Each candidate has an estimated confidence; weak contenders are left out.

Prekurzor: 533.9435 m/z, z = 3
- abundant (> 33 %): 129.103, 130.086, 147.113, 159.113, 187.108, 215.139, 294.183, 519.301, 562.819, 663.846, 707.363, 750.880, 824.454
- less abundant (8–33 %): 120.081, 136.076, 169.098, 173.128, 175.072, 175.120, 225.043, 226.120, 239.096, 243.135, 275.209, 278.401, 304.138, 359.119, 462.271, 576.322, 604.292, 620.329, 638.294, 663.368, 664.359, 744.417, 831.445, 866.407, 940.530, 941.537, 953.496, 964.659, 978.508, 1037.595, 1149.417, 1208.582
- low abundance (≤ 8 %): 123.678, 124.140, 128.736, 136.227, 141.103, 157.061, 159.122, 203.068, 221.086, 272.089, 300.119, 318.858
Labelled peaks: y1+ +K (147.113); y2+ +F (294.183); y4+ +PA (462.271); y9+ (1037.595); y9++ (519.301); y10++ +S (562.819); y11++ +D (620.329); y12++ +S (663.846); y13++ +S (707.363); y14++ +S (750.880); b2+ +VS (187.108); y1-H2O+ (129.103); y1-NH3+ (130.086); b2-H2O+ (169.098); a2+ (159.113); SS-H2O internal (157.061); SS internal (175.072); SD internal (203.068); PQ internal (226.120); DSP internal (300.119); imm(F) (120.081)
Candidates: {"VSSSDSPPRPQPAFK": "99%"}
Modifications: none
Calculated monoisotopic mass: 1598.8053 Da
Error: +2.1 ppm
Explained intensity: 62%
Cleavages seen: 9 of 14
From protein: Reticulon-4 (RTN4, Q9NQC3)
Position in protein: 10-24
Taxon: Homo sapiens

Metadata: The origin of the sample is Homo sapiens. The technique used to fragment the peptides was HCD.